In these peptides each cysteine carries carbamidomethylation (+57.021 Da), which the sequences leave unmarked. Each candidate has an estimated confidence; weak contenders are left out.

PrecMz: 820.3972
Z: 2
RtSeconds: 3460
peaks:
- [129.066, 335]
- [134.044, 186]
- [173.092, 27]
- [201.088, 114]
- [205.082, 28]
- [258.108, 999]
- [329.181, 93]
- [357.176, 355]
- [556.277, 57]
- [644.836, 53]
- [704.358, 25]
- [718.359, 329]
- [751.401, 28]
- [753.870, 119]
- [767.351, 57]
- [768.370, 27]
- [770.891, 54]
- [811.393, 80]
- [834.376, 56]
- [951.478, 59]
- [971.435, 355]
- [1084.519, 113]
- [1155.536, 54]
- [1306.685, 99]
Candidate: GAEVQALHKETAAEAD (prob. 99%)
Mods: none; Molecular formula: C68H110N20O27; Precursor error: -3.1 ppm; Matched intensity: 92%; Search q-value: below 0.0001; Species: Pseudomonas putida; Residues the ladder does not order: G1-A2, Q5-A6, K9-A13
Assignments: {"b3": 258.108, "y9": 971.435, "b4": 357.176, "b2": 129.066, "b14(2+)": 718.359, "y1": 134.044, "b15(2+)": 753.870, "internal AE": 201.088, "y10": 1084.519, "b13": 1306.685, "a4": 329.181, "prec-H2O(2+)": 811.393, "b6": 556.277, "y8": 834.376, "b13-H2O(2+)": 644.836, "y2": 205.082, "internal TA": 173.092}

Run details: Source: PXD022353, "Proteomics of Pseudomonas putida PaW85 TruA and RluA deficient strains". The specimen is from Pseudomonas putida KT2440. The sample: strain: PaW85 (KT2440 isogenic); material: whole cells; genotype: rluA deletion; medium: M9 glucose + casamino acids; time: mid-log phase. The proteins underwent trypsin digestion. Instrument of acquisition: LTQ Orbitrap XL.